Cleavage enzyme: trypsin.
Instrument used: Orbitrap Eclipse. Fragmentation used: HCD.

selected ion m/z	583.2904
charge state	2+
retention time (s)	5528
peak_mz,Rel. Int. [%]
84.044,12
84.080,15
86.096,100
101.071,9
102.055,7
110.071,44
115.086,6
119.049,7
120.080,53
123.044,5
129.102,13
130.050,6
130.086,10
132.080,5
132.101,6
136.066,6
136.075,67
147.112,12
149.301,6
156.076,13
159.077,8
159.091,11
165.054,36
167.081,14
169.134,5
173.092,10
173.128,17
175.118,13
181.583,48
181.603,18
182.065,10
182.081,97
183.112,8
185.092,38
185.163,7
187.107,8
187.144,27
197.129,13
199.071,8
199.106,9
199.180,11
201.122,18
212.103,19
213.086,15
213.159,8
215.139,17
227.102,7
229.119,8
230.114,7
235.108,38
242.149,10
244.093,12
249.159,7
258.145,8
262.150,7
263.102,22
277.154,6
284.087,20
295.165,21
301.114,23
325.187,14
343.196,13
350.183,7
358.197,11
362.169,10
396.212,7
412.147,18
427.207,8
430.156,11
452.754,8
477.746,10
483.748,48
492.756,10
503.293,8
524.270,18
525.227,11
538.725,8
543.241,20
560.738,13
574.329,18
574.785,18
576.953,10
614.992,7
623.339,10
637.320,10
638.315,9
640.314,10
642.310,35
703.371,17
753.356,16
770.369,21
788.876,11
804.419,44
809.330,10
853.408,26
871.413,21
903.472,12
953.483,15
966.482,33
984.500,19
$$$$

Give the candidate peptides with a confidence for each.
EGDQIVGATIY
Confidence: 99%

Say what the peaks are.
y1 +Y at 182.08, y2 +I at 295.17, y3 +T at 396.21, y5 +GA at 524.27, y6 +V at 623.34, b4 at 430.16, b5 +I at 543.24, b6 +V at 642.31, b8 +GA at 770.37, b9 +T at 871.41, b10 +I at 984.50, y2-H2O at 277.15, b3-H2O at 284.09, b4-H2O at 412.15, b5-H2O at 525.23, b9-H2O at 853.41, b10-H2O at 966.48, a1 at 102.06, a2 at 159.08, int. GAT-H2O at 212.10, int. GAT at 230.11, int. GDQ at 301.11, int. GATI at 343.20, E-H2O immonium at 84.04, L/I immonium at 86.10, Q immonium at 101.07, Y immonium at 136.08

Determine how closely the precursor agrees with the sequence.
The calculated m/z is 583.2904, so the error is 0.0 ppm.

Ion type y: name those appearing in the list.
y1, y2, y3, y5 and y6.

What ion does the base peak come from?
It is L/I immonium at m/z 86.096: the immonium ion of leucine or isoleucine.